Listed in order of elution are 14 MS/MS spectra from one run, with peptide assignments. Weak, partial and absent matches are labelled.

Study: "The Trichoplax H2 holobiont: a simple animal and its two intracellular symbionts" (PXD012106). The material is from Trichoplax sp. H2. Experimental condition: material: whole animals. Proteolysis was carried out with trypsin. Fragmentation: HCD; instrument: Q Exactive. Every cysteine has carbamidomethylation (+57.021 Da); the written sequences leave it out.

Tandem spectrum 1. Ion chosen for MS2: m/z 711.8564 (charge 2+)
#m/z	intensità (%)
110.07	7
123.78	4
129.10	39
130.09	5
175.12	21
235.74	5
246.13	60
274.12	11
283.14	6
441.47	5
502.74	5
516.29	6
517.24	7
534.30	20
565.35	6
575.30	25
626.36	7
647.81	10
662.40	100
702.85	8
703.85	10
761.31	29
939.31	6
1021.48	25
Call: CLKDEDPYVRK
Certainty: fairly confident, 90%
Not ruled out: none
Chemical formula: C61H99N17O20S
Stretches of unproven order: C1-L2, E5-D6, Y8-K11
Fragment assignments:
m/z 565.35: y4
m/z 662.40: y5
m/z 1021.48: y8
m/z 575.30: y9^2
m/z 274.12: b2
m/z 517.24: b4
m/z 761.31: b6
m/z 129.10: y1-18
m/z 130.09: y1-17
m/z 502.74: y8-17^2
m/z 246.13: a2
m/z 702.85: parent-18^2
m/z 516.29: internal PYVR

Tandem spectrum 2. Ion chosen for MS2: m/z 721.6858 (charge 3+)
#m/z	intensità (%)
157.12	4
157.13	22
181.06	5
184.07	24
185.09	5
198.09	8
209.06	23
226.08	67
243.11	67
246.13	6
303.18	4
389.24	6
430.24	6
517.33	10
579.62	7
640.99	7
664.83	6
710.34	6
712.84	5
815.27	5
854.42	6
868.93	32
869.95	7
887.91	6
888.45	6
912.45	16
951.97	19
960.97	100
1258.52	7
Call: NQPSPASHDNVQNAADKLEK
Certainty: fairly confident, 90%
Not ruled out: none
Chemical formula: C89H143N29O34
Stretches of unproven order: N1-Q2, P5-D16, L18-K20
Fragment assignments:
m/z 389.24: y3
m/z 517.33: y4
m/z 868.93: y16^2
m/z 912.45: y17^2
m/z 960.97: y18^2
m/z 243.11: b2
m/z 887.91: b17^2
m/z 951.97: y18-18^2
m/z 226.08: b2-17
m/z 185.09: internal PS

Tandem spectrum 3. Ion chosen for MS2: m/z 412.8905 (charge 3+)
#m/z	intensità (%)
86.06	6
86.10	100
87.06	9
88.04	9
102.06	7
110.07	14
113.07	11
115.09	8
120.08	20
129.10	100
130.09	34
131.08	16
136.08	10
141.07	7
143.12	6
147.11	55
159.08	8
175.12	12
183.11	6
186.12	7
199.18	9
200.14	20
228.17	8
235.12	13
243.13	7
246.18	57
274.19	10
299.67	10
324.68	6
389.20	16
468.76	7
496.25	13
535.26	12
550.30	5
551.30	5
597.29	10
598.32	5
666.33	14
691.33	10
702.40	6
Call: unidentified

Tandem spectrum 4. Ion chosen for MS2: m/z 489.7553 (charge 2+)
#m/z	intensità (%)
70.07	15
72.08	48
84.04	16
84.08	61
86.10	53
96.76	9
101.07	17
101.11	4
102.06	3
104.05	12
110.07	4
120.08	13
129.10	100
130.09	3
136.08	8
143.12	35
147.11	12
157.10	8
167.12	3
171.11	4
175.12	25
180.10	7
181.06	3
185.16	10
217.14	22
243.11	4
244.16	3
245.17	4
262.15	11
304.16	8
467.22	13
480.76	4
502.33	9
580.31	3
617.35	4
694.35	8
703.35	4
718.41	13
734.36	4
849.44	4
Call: GVQNLYER
Certainty: fairly confident, 85%
Not ruled out: none
Chemical formula: C42H67N13O14
Stretches of unproven order: G1-V2
Fragment assignments:
m/z 175.12: y1
m/z 304.16: y2
m/z 467.22: y3
m/z 580.31: y4
m/z 694.35: y5
m/z 157.10: b2
m/z 129.10: a2
m/z 243.11: internal QN
m/z 72.08: V immonium
m/z 84.04: E-18 immonium
m/z 86.10: L/I immonium
m/z 101.07: Q immonium
m/z 102.06: E immonium
m/z 136.08: Y immonium

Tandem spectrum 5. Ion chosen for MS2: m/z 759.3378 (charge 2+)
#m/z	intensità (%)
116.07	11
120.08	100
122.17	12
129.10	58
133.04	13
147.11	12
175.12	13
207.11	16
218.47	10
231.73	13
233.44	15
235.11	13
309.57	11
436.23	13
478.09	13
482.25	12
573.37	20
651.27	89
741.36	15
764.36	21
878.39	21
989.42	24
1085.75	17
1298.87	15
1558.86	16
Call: FSNYQNLSCQEK
Certainty: fairly confident, 90%
Not ruled out: none
Chemical formula: C64H96N18O23S
Stretches of unproven order: F1-S2, N3-Q5, S8-E11
Fragment assignments:
m/z 147.11: y1
m/z 651.27: y5
m/z 764.36: y6
m/z 878.39: y7
m/z 235.11: b2
m/z 129.10: y1-18
m/z 989.42: y8-17
m/z 207.11: a2
m/z 120.08: F immonium
m/z 133.04: C(cam) immonium

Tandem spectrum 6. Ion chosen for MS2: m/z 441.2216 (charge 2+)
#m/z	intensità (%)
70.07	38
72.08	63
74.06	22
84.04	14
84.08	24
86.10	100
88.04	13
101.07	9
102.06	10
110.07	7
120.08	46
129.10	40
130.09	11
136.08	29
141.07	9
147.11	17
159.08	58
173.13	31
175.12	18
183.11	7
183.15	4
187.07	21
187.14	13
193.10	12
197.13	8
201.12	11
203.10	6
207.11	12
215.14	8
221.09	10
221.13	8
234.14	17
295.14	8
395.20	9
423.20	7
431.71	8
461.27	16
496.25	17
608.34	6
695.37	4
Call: DASFGGISK
Certainty: fairly confident, 85%
Not ruled out: none
Chemical formula: C38H60N10O14
Stretches of unproven order: D1-A2, G5-I7
Fragment assignments:
m/z 147.11: y1
m/z 234.14: y2
m/z 461.27: y5
m/z 608.34: y6
m/z 695.37: y7
m/z 187.07: b2
m/z 129.10: y1-18
m/z 130.09: y1-17
m/z 88.04: a1
m/z 159.08: a2
m/z 173.13: internal IS-28
m/z 183.11: internal IS-18
m/z 201.12: internal IS
m/z 84.08: K-17 immonium
m/z 86.10: L/I immonium
m/z 120.08: F immonium

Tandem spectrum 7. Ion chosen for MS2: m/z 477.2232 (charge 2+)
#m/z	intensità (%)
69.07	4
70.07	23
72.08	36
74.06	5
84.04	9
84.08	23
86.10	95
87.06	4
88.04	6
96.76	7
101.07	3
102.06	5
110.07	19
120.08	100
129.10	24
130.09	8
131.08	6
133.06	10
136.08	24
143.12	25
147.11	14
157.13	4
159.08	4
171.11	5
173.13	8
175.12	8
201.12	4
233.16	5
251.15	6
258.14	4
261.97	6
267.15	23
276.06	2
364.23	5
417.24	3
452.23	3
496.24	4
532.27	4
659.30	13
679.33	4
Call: FFYGYEK
Certainty: leaning, 80%
Not ruled out: none
Fragment assignments:
m/z 147.11: y1
m/z 496.24: y4
m/z 659.30: y5
m/z 129.10: y1-18
m/z 130.09: y1-17
m/z 258.14: y2-18
m/z 267.15: a2
m/z 84.04: E-18 immonium
m/z 84.08: K-17 immonium
m/z 102.06: E immonium
m/z 120.08: F immonium
m/z 136.08: Y immonium

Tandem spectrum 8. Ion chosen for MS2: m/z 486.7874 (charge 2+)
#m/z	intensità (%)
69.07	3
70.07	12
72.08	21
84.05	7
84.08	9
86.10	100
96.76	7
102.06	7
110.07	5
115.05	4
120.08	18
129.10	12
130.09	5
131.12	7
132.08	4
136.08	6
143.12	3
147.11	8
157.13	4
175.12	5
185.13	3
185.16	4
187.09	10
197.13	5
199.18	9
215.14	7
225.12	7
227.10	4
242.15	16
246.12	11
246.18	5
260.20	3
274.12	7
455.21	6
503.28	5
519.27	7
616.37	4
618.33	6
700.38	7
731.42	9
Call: LQLVALCR
Certainty: leaning, 75%
Not ruled out: none
Fragment assignments:
m/z 175.12: y1
m/z 519.27: y4
m/z 618.33: y5
m/z 731.42: y6
m/z 242.15: b2
m/z 225.12: b2-17
m/z 157.13: internal AL-28
m/z 185.13: internal AL
m/z 72.08: V immonium
m/z 84.05: Q-17 immonium
m/z 86.10: L/I immonium

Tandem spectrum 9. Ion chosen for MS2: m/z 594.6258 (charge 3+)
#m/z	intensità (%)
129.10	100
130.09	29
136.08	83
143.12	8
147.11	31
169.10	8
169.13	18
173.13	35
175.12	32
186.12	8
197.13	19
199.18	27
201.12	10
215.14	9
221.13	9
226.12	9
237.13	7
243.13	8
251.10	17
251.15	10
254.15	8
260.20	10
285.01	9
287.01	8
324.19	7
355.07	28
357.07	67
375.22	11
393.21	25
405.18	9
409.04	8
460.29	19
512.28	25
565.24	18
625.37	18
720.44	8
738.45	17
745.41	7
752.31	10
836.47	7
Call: (ac)-SSDKEYYEILHVEK
Certainty: fairly confident, 90%
Not ruled out: none
Chemical formula: C80H120N18O28
Stretches of unproven order: S1-Y6, Y7-E8, V12-E13
Fragment assignments:
m/z 147.11: y1
m/z 375.22: y3
m/z 512.28: y4
m/z 625.37: y5
m/z 738.45: y6
m/z 752.31: b6
m/z 129.10: y1-18
m/z 130.09: y1-17
m/z 720.44: y6-18
m/z 136.08: Y immonium

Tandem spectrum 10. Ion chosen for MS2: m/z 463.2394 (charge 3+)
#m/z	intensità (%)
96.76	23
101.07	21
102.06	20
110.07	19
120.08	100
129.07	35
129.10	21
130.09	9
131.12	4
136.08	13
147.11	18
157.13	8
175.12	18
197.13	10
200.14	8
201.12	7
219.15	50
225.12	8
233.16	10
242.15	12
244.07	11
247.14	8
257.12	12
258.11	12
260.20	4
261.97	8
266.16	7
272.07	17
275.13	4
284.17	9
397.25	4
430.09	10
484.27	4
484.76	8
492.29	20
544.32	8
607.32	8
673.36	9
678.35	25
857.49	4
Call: ECLQALEFLHK
Certainty: confident, 98%
Not ruled out: none
Chemical formula: C62H98N16O18S
Stretches of unproven order: E1-Q4, A5-L6
Fragment assignments:
m/z 147.11: y1
m/z 284.17: y2
m/z 397.25: y3
m/z 544.32: y4
m/z 673.36: y5
m/z 857.49: y7
m/z 129.10: y1-18
m/z 130.09: y1-17
m/z 266.16: y2-18
m/z 484.27: y8-18^2
m/z 484.76: y8-17^2
m/z 272.07: b2-18
m/z 102.06: a1
m/z 101.07: Q immonium
m/z 110.07: H immonium
m/z 120.08: F immonium

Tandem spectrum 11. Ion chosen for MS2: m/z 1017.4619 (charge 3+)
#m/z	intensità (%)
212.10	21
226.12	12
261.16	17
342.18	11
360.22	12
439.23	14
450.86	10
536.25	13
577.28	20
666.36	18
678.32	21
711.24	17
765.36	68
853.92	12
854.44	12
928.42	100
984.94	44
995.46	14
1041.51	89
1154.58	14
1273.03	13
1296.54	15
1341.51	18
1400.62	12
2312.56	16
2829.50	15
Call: unidentified

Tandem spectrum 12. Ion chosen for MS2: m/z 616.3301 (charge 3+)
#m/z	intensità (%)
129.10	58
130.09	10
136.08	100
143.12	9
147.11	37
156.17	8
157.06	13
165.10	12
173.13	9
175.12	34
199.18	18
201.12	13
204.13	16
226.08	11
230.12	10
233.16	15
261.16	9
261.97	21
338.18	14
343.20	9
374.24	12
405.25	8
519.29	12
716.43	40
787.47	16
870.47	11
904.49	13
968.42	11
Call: no peptide assigned

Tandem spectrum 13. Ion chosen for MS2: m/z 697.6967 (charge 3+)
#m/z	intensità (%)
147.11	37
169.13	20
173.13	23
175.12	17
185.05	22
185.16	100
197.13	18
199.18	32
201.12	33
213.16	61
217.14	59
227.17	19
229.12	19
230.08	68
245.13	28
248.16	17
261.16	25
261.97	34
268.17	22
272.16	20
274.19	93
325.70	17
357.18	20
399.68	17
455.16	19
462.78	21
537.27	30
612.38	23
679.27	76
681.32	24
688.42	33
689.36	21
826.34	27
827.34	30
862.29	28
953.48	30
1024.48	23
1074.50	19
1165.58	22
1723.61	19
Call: no peptide assigned

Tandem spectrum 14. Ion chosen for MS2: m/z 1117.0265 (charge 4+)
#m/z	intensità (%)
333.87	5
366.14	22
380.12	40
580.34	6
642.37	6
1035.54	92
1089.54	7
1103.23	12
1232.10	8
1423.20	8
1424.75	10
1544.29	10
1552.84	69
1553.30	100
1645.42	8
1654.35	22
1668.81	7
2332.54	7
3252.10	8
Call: unassigned